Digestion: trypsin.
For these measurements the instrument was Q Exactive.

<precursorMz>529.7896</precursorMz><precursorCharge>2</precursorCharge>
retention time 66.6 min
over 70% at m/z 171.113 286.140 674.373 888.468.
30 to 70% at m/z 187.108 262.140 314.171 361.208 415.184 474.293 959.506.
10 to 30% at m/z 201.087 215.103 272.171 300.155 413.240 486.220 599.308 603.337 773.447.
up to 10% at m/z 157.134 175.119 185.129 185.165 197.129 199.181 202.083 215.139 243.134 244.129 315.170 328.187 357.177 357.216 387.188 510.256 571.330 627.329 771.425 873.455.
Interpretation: VADVAELVDK (very strong)
Formula: C46H79N11O17 | Cleavages seen: 8 of 9 | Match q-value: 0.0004 | Order not fixed by the main ion series: D9-K10
Marked peaks:
- b2, 171.113
- internal DV-CO, 187.108
- internal AE, 201.087
- internal DV, 215.103
- internal EL-CO, 215.139
- internal EL, 243.134
- y2-H2O, 244.129
- y2, 262.140
- b3, 286.140
- internal VAE, 300.155
- internal AEL, 314.171
- internal LVD, 328.187
- internal ADVA, 357.177
- y3, 361.208
- internal VAEL, 413.240
- internal DVAE, 415.184
- y4, 474.293
- y5, 603.337
- y6, 674.373
- y7, 773.447
- y8, 888.468
- y9, 959.506